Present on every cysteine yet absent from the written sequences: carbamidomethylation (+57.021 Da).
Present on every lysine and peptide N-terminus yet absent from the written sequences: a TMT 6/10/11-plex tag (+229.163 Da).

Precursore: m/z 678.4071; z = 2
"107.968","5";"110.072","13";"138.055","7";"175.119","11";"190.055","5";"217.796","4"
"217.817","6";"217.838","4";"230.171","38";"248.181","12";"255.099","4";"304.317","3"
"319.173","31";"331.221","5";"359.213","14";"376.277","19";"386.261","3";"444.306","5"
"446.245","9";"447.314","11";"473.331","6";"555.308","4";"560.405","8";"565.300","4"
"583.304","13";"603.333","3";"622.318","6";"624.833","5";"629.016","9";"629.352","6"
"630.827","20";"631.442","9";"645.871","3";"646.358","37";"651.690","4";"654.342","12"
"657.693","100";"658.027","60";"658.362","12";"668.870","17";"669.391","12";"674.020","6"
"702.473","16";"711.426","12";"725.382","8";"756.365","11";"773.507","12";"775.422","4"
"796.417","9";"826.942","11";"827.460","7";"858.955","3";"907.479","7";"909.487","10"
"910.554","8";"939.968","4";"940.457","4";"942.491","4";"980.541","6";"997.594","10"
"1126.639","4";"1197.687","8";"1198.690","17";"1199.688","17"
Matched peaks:
mz,ion
376.277,y1 +K
447.314,y2 +A
560.405,y3 +L
631.442,y4 +A
702.473,y5 +A
773.507,y6 +A
997.594,y8 +SH
359.213,b1 +E
446.245,b2 +S
583.304,b3 +H
654.342,b4 +A
725.382,b5 +A
796.417,b6 +A
980.541,b8 +LA
565.300,b3-H2O
331.221,a1
555.308,a3
110.072,imm H
230.171,cleaved tag
Match: ESHAAALAK, confident
Elemental formula: C54[13C]8H104N14[15N]2O17
Calculated mass: 1354.7974 Da
Explained intensity: 29%
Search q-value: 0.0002
Observed mass: 1354.800 Da
Order not shown by the fragments: none

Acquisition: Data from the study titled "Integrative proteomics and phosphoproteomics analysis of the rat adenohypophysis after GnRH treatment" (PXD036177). Biological source: Rattus norvegicus. Recorded for this sample: material: adenohypophysis; multiplexed conditions: negative control and GnRH (gonadorelin) treated. The sample was digested using trypsin. How were the spectra acquired? On Q Exactive HF, using HCD.